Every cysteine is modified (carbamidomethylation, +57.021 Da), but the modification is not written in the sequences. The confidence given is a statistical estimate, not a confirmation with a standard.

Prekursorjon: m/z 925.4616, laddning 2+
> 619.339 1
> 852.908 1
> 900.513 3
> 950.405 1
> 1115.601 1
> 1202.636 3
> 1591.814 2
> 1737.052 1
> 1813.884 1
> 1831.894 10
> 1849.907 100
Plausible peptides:
  (ac)-SESSSKSSQPLASKQEK, 90%
Share of listed intensity explained: 89%
Bond coverage: 5 of 16
From protein: High mobility group protein HMG-I/HMG-Y (HMGA1, P17096)
Protein positions: 2-18
Peak assignments:
* 619.34 = y5
* 900.51 = y8
* 1115.60 = y10
* 1202.64 = y11
* 1591.81 = y15
* 950.41 = b9
* 1849.91 = precursor

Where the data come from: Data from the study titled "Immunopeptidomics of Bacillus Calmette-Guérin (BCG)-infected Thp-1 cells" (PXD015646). Recorded for this sample: organism: Homo sapiens infected with Mycobacterium bovis BCG; strain: THP-1; material: macrophage-like cells (PMA-differentiated); treatment: infection with BCG-GFP; extract: HLA class I-bound peptides (W6/32 immunoprecipitation); fraction: pooled odd HPLC fractions. No protease was used to prepare these peptides. Data acquired on Orbitrap Fusion Lumos.